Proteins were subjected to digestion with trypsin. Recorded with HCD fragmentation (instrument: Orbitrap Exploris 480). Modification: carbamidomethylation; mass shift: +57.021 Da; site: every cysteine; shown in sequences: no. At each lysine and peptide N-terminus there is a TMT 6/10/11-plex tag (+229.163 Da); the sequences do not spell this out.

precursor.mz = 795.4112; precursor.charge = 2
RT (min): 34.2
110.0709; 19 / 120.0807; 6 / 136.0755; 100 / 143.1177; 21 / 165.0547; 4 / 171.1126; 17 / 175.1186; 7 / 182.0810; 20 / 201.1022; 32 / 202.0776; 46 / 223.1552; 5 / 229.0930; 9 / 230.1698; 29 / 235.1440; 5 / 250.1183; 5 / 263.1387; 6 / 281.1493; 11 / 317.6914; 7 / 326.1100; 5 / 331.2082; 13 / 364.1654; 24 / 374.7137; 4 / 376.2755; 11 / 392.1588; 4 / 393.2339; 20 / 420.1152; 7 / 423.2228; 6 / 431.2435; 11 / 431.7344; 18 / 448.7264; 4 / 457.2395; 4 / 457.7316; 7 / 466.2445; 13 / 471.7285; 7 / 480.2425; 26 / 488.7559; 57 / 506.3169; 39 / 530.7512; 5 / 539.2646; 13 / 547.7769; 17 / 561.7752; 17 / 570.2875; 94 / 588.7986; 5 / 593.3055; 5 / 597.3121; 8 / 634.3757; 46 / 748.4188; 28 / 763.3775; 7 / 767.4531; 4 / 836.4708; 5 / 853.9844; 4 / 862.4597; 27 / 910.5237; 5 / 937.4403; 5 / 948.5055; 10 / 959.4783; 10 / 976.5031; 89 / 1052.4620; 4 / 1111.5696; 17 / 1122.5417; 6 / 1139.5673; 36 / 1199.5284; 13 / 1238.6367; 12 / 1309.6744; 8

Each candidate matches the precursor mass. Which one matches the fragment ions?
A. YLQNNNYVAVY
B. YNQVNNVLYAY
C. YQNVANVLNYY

Choice A, YLQNNNYVAVY. Matched b and y fragment ions: 11 for A, 2 for B and 2 for C.

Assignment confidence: 0.99
Peaks accounted for:
182.0810 y1 +Y
281.1493 y2 +V
393.2339 b1 +Y
506.3169 b2 +L
634.3757 b3 +Q
748.4188 b4 +N
862.4597 b5 +N
976.5031 b6 +N
1139.5673 b7 +Y
1238.6367 b8 +V
1309.6744 b9 +A
263.1387 y2-H2O
959.4783 b6-NH3
1122.5417 b7-NH3
948.5055 a6
1111.5696 a7
143.1177 internal-VA-CO
171.1126 internal-VA
229.0930 internal-NN
392.1588 internal-NNY
136.0755 immonium Y
230.1698 tag ion